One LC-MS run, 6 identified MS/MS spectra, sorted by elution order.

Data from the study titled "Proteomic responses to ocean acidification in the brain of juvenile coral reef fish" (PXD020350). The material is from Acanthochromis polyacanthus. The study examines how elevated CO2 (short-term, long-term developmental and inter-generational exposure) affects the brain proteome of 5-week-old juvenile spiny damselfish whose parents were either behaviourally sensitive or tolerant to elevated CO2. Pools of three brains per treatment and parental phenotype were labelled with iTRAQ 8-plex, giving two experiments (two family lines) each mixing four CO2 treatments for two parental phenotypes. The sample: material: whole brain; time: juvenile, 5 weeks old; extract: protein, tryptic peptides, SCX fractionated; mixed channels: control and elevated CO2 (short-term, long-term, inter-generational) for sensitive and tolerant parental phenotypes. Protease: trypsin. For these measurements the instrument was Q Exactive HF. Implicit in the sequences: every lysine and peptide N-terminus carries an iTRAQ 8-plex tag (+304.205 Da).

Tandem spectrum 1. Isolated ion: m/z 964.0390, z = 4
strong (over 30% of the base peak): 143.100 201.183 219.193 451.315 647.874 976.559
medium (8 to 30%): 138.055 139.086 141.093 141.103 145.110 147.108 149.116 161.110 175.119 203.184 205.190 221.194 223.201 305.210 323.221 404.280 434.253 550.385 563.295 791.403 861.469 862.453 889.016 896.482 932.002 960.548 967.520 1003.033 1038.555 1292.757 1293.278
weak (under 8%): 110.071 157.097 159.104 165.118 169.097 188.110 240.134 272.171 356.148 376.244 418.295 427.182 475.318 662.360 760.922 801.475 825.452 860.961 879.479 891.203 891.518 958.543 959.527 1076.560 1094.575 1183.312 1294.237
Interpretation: EEVEAKPEEAAAAAAPAAEKPAEEVK with an M+1 precursor
Certainty: 0.99
Calculated monoisotopic mass: 3851.1239 Da
Bond coverage: 17 of 25
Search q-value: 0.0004
From protein: Myristoylated alanine-rich C-kinase substrate (A0A3Q1FGA3)
Peak assignments: 451.32: y1 | 550.39: y2 | 976.56: y6 | 889.02: y11++ | 434.25: b1 | 563.30: b2 | 662.36: b3 | 791.40: b4 | 862.45: b5 | 647.87: b6++ | 760.92: b8++ | 825.45: b9++ | 860.96: b10++ | 896.48: b11++ | 932.00: b12++ | 967.52: b13++ | 1003.03: b14++ | 1038.56: b15++ | 959.53: b20+++ | 958.54: y6-H2O | 240.13: internal AAP | 427.18: internal PEEA | 801.48: internal PAAEK | 305.21: intact tag | 861.47: b10++ isotope

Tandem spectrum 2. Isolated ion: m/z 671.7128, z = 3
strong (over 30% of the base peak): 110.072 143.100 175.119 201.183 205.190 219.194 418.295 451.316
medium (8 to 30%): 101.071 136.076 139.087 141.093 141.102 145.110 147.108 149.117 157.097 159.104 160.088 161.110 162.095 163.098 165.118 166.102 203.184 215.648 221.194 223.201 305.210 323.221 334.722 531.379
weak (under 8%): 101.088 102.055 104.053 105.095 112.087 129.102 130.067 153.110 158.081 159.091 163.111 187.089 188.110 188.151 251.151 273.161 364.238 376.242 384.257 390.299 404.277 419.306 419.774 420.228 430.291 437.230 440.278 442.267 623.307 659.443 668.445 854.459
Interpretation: LLHVAVSDVNDDVRR with an M+1 precursor
Certainty: 0.99
Calculated monoisotopic mass: 2011.1117 Da
Bond coverage: 9 of 14
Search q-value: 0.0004
From protein: 26S proteasome non-ATPase regulatory subunit 1 (A0A3Q1EYW1)
Peak assignments: 175.12: y1 | 430.29: y3 | 215.65: y3++ | 273.16: y4++ | 437.23: y7++ | 623.31: y11++ | 418.30: b1 | 531.38: b2 | 668.45: b3 | 334.72: b3++ | 384.26: b4++ | 419.77: b5++ | 390.30: a1 | 110.07: immonium H | 112.09: immonium R-NH3 | 305.21: intact tag

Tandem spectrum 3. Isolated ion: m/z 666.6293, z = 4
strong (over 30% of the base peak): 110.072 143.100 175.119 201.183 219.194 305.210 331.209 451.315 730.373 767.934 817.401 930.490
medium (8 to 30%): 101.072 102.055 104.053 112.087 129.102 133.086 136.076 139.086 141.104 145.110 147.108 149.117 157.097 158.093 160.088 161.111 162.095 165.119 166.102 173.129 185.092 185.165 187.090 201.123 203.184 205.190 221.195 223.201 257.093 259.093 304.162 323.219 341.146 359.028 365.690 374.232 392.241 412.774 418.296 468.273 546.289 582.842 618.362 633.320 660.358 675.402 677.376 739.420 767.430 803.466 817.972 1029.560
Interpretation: SKPQDALEGVVLSPSLEER with an M+1 precursor
Certainty: 0.99
Calculated monoisotopic mass: 2661.4799 Da
Bond coverage: 14 of 18
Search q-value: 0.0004
From protein: ATPase family AAA domain containing 3A (A0A3Q1EZD8)
Peak assignments: 175.12: y1 | 304.16: y2 | 546.29: y4 | 633.32: y5 | 730.37: y6 | 365.69: y6++ | 817.40: y7 | 930.49: y8 | 1029.56: y9 | 392.24: b1 | 412.77: b2++ | 582.84: b5++ | 618.36: b6++ | 739.42: b8++ | 767.93: b9++ | 158.09: y1-NH3 | 341.15: internal PQD | 101.07: immonium Q | 102.06: immonium E | 112.09: immonium R-NH3 | 305.21: intact tag

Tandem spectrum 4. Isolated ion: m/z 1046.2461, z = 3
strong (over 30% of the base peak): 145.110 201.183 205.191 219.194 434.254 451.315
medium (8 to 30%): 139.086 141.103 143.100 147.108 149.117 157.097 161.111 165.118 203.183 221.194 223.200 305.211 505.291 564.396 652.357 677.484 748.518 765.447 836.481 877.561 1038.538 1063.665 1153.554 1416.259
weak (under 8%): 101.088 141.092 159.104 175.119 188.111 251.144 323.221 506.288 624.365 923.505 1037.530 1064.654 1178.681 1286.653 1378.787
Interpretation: EAFLASDDKGDSLDSVEALIK with an M+1 precursor
Certainty: 0.99
Calculated monoisotopic mass: 3134.7115 Da
Bond coverage: 16 of 20
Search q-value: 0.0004
From protein: Spectrin alpha chain, non-erythrocytic 1 (A0A3Q1EVZ1)
Peak assignments: 451.32: y1 | 564.40: y2 | 677.48: y3 | 748.52: y4 | 877.56: y5 | 1063.67: y7 | 1178.68: y8 | 1378.79: y10 | 434.25: b1 | 505.29: b2 | 652.36: b3 | 765.45: b4 | 836.48: b5 | 923.51: b6 | 1038.54: b7 | 1153.55: b8 | 1286.65: b19++ | 624.37: a3 | 305.21: intact tag

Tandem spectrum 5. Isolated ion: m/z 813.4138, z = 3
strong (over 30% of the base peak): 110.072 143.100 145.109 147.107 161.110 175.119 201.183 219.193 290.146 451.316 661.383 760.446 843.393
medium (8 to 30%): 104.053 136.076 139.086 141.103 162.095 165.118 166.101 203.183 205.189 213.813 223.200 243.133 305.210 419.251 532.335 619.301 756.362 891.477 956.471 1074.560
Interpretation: NIEVMNSFELLSHTIDDR with an M+1 precursor
Certainty: 0.90
Next best: NIEVMN[Deamidated]SFELLSHTIDDR, probability 0.05
Calculated monoisotopic mass: 2436.2262 Da
Bond coverage: 11 of 17
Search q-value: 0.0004
From protein: COP9 signalosome complex subunit 6 (A0A3Q1EUM4)
Peak assignments, taking the likeliest candidate: 175.12: y1 | 290.15: y2 | 619.30: y5 | 756.36: y6 | 843.39: y7 | 956.47: y8 | 419.25: b1 | 532.34: b2 | 661.38: b3 | 760.45: b4 | 891.48: b5 | 1074.56: b16++ | 243.13: internal IE | 104.05: immonium M | 110.07: immonium H | 305.21: intact tag

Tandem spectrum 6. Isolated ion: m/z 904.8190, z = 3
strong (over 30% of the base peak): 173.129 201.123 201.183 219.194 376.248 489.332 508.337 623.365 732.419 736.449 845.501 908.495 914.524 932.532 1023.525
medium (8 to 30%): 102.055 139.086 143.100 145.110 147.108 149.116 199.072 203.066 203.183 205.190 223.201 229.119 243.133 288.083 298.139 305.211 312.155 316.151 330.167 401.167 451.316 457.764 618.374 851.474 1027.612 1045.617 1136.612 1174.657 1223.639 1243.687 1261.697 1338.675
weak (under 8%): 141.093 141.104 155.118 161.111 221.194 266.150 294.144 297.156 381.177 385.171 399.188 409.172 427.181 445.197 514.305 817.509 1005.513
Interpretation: AIENLSIESLDSLDGDLN[Deamidated]GK
Certainty: 0.99
Calculated monoisotopic mass: 2711.4326 Da
Bond coverage: 19 of 19
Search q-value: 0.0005
From protein: creatine kinase (CKB, A0A3Q1GAZ8)
Peak assignments: 451.32: y1 | 508.34: y2 | 623.37: y3 | 736.45: y4 | 851.47: y5 | 908.50: y6 | 1023.53: y7 | 1136.61: y8 | 1223.64: y9 | 1338.68: y10 | 376.25: b1 | 489.33: b2 | 618.37: b3 | 732.42: b4 | 845.50: b5 | 932.53: b6 | 1045.62: b7 | 1174.66: b8 | 1261.70: b9 | 1005.51: y7-H2O | 914.52: b6-H2O | 1027.61: b7-H2O | 1243.69: b9-H2O | 817.51: a5 | 173.13: internal LS-CO | 201.12: internal LS | 203.07: internal DS | 229.12: internal LD | 243.13: internal IE | 288.08: internal DGD | 298.14: internal SLD-H2O | 312.16: internal SIE-H2O | 316.15: internal SLD | 330.17: internal SIE | 401.17: internal LDGD | 102.06: immonium E | 305.21: intact tag